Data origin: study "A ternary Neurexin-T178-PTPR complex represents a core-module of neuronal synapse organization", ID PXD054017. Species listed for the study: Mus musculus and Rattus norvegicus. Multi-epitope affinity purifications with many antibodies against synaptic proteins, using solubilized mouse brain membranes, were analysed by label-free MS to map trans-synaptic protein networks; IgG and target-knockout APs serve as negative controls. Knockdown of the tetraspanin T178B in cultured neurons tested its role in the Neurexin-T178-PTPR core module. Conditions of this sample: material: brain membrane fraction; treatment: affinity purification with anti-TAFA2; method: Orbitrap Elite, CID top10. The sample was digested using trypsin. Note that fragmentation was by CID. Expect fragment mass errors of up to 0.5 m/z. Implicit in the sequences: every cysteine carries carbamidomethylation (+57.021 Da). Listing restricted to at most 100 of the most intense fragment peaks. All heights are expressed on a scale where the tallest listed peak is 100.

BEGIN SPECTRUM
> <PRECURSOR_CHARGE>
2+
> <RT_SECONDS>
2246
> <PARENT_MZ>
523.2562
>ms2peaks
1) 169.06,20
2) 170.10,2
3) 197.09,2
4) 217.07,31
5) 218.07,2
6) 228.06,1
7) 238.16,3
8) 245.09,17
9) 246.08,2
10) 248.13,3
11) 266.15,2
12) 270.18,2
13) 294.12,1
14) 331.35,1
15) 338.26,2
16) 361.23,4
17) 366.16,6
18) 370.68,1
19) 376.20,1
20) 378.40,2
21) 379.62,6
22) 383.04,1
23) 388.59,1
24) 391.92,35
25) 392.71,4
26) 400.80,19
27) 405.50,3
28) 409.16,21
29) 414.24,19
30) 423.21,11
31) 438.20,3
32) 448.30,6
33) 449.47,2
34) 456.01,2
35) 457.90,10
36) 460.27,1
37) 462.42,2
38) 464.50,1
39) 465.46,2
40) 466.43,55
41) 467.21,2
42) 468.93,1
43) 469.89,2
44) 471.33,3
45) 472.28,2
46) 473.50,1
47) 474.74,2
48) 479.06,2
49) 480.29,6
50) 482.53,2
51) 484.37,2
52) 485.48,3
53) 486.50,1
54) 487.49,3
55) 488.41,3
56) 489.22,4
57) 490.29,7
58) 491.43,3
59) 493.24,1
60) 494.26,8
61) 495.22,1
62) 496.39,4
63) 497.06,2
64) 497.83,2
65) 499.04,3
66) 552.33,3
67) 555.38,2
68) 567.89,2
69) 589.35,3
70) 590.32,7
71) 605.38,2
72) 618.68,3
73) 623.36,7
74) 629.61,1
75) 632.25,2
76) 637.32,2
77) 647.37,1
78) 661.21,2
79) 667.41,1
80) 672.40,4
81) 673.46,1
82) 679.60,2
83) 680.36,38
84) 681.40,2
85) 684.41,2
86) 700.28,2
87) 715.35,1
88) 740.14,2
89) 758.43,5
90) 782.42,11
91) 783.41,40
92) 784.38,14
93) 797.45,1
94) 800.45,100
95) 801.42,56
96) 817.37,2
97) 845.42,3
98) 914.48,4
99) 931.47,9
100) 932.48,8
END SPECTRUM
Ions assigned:
494.26 → y4
623.36 → y5 +E
680.36 → y6 +G
817.37 → y7 +H
409.16 → y7²⁺
366.16 → b3 +S(fo)LH
423.21 → b4 +G
552.33 → b5 +E
338.26 → a3
495.22 → y4 M+1
681.40 → y6 M+1
Best match: S(fo)LHGEYVGR
Reliability: uncertain, 60%
Alternatives: (fo)-SLHGEYVGR, outside chance, 25%
Too few site-determining ions to place the modification firmly.
Measured neutral mass: 1044.498 Da